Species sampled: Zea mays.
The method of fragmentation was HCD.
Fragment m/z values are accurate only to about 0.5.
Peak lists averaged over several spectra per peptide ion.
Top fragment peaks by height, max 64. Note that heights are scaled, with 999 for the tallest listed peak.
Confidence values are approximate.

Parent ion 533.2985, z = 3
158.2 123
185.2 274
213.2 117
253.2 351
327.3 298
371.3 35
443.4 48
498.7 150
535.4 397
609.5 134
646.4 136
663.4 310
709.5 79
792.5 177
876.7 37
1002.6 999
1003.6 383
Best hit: NLVIRPIEQWSSR
Confidence: probable, 90%
Modified residues: none
Share of listed intensity explained: 70%
Bond coverage: 5 of 12
Peak assignments:
  535.4 y4
  663.4 y5 +Q
  792.5 y6 +E
  1002.6 y8 +PI
  327.3 b3 +NLV
  158.2 y1-NH3
  646.4 y5-NH3
  1003.6 y8+i